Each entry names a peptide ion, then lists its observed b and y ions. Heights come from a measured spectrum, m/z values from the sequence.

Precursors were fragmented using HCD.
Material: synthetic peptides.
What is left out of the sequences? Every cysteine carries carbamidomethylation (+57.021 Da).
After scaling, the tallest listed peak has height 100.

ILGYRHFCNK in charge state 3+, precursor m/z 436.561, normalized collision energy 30
147.113 <11%> y1
227.175 <6%> b2
261.156 <12%> y2
421.186 <11%> y3
512.743 <3%> y7++
541.253 <100%> y8++
568.255 <7%> y4
597.795 <88%> y9++
705.314 <4%> y5

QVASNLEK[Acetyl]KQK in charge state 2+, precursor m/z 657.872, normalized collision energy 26
147.113 <11%> y1
228.134 <36%> b2
275.171 <12%> y2
299.171 <12%> b3
403.266 <14%> y3
465.274 <6%> y7++
508.790 <13%> y8++
544.309 <43%> y9++
573.372 <19%> y4
584.820 <8%> b10++
593.843 <12%> y10++
702.414 <22%> y5
815.499 <17%> y6
929.541 <16%> y7
1016.573 <40%> y8
1040.573 <6%> b9
1087.611 <100%> y9
1168.632 <2%> b10
1186.679 <3%> y10

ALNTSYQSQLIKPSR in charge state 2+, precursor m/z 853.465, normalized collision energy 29
175.119 <15%> y1
185.128 <9%> b2
299.171 <17%> b3
359.204 <100%> y3
400.219 <9%> b4
487.299 <56%> y4
600.383 <15%> y5
610.343 <8%> y10++
653.859 <7%> y11++
704.383 <8%> y12++
713.467 <17%> y6
761.405 <22%> y13++
778.373 <6%> b7
817.947 <5%> y14++
841.525 <10%> y7
928.557 <36%> y8
993.464 <5%> b9
1056.616 <30%> y9
1106.548 <12%> b10
1219.679 <30%> y10
1306.711 <32%> y11
1407.759 <9%> y12

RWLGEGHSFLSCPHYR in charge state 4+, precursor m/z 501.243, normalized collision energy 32
175.119 <14%> y1
238.124 <10%> y3++
286.651 <30%> y4++
338.182 <30%> y2
366.666 <7%> y5++
410.182 <13%> y6++
418.712 <27%> b7++
424.216 <3%> b11+++
435.205 <16%> y10+++
454.212 <16%> y11+++
456.272 <7%> b3
462.228 <39%> b8++
466.724 <19%> y7++
475.241 <30%> y3
513.293 <11%> b4
516.233 <3%> y13+++
535.762 <26%> b9++
540.258 <13%> y8++
572.294 <100%> y4
583.774 <23%> y9++
592.304 <20%> b10++
635.820 <17%> b11++
642.336 <31%> b5
699.357 <80%> b6
732.325 <17%> y5
819.357 <46%> y6
836.416 <6%> b7
914.423 <4%> b15++
932.441 <19%> y7